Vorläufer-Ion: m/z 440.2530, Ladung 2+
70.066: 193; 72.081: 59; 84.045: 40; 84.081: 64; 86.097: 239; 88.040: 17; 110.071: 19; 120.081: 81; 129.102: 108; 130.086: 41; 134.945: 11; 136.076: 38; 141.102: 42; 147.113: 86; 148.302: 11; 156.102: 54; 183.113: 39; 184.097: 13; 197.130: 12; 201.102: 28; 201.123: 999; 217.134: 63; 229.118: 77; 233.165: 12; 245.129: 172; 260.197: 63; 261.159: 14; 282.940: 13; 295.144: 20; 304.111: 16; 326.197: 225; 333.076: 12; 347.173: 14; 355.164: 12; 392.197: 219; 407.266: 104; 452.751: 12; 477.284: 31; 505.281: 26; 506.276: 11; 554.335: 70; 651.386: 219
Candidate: DIPFFLK
Confidence: 0.98
Modifications: none | Intensity explained: 86% | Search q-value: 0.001 | Observed mass: 878.491 Da
Assignments: {"a2": 201.123, "immonium L/I": 86.097, "y5²⁺": 326.197, "internal PFF": 392.197, "y5": 651.386, "immonium P": 70.066, "internal PF": 245.129, "y1-H2O": 129.102, "y3": 407.266, "y1": 147.113, "immonium F": 120.081, "b2": 229.118, "y4": 554.335, "immonium K-NH3": 84.081, "y2": 260.197, "internal PF-CO": 217.134, "y1-NH3": 130.086, "internal IPFF": 505.281, "internal FF": 295.144, "a1": 88.040, "internal FL": 261.159, "internal FL-CO": 233.165}

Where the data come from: The specimen is from Maribacter sp. MAR_2009_72. Experimental condition: strain: MAR_2009_72 (DSM 29384); material: cells; medium: HaHa_100V with 0.3 g/L casamino acids; treatment: galactose; dose: 2 g/L; time: harvest at OD600 0.25. The proteins underwent trypsin digestion. Acquisition: HCD on Q Exactive HF.